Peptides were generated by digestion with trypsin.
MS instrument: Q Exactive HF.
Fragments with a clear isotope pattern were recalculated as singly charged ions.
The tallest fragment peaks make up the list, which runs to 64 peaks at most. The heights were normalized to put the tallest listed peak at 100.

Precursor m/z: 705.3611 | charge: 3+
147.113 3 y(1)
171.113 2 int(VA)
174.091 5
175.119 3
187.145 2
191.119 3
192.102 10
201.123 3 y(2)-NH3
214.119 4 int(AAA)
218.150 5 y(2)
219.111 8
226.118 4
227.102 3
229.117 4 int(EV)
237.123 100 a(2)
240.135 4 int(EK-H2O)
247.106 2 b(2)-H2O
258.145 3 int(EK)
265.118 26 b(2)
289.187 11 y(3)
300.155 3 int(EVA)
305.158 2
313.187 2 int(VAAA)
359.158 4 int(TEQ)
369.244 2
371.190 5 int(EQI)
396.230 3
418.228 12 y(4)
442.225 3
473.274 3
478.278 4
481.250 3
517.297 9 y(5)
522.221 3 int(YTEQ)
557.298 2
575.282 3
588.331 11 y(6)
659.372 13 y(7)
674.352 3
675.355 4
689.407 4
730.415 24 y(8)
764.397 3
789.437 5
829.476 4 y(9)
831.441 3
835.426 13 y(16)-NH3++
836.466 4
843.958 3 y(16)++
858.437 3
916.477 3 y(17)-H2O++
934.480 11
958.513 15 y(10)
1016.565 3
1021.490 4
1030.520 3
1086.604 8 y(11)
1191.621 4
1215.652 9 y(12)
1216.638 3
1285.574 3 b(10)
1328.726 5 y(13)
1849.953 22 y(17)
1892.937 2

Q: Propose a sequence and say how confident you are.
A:
1) TYYTEQIEKEVAAAVEAAK: 0.99

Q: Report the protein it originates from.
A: YAG7-like dimerisation domain-containing protein (BJF96_g353, A0AA45AQV2), residues 156 to 174; the same sequence is also encoded elsewhere (other genes: 1).